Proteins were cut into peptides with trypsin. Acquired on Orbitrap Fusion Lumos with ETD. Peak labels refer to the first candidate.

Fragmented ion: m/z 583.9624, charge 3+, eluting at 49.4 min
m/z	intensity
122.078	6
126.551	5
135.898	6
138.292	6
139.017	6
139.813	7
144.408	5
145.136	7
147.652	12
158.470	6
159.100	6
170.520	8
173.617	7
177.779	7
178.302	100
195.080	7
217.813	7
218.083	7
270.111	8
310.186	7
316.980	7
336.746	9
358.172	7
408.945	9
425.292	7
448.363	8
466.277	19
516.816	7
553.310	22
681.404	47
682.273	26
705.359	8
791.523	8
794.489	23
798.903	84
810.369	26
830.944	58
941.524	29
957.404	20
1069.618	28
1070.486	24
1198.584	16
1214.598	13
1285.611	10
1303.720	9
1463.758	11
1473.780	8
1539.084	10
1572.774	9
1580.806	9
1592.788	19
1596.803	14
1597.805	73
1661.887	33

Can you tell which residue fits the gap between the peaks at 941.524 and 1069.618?
For a gap of 128.094, the match is lysine (K), with residue mass 128.095.

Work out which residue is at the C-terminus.
R = arginine.

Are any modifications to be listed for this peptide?
Affirmative: oxidation on M8 and carbamidomethylation on C12.

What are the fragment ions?
y9 1214.60, z1 +R 159.10, z5 682.27, z6 +K 810.37, z7 +M[Oxidation] 957.40, z8 +L 1070.49, z9 +K 1198.58, z10 +S 1285.61, z13 +TPL 1596.80, z13++ 798.90, c4 466.28, c5 +S 553.31, c6 +K 681.40, c7 +L 794.49, c8 +M[Oxidation] 941.52, c9 +K 1069.62, c11 +AY 1303.72, c12 +C[Carbamidomethyl] 1463.76, c13 +E 1592.79, z13+H 1597.81

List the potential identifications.
HTPLSKLM[Oxidation]KAYC[Carbamidomethyl]ER (0.99)